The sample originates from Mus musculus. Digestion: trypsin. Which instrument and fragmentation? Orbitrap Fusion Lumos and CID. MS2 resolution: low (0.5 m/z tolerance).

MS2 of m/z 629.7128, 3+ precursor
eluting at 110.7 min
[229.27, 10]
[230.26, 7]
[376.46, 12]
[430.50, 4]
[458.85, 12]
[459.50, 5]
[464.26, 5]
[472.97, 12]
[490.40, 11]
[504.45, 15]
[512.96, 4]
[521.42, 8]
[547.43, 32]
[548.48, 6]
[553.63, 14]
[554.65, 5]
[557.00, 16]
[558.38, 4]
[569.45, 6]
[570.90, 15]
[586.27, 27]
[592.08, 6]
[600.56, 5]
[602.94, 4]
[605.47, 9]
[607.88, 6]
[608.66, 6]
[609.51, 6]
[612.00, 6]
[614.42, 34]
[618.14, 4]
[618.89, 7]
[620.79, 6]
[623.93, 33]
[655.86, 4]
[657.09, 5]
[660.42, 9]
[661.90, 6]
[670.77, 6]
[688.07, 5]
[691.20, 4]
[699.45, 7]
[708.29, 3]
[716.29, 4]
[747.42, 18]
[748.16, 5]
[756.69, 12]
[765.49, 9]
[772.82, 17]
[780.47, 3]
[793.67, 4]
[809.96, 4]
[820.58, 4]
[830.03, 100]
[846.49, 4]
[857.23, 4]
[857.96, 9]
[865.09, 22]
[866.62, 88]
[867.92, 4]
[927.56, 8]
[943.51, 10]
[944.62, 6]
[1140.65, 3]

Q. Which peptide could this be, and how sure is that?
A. (tmt)-SLRPNFPVSIGNK(tmt)
Estimated confidence: 0.99

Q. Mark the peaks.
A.
- y1, 376.46
- b6^2, 472.97
- y2, 490.40
- b7^2, 521.42
- y3, 547.43
- y3 iso1, 548.48
- a3, 558.38
- b3-17, 569.45
- b8^2, 570.90
- b3, 586.27
- y9^2, 602.94
- b9-18^2, 605.47
- b9^2, 614.42
- p-18^3, 623.93
- y4, 660.42
- b11^2, 699.45
- y5, 747.42
- b12^2, 756.69
- b5-17, 780.47
- y6, 846.49
- b6-17, 927.56
- y7, 943.51
- b8, 1140.65

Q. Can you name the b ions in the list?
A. b3, b6, b7, b8, b9, b11 and b12.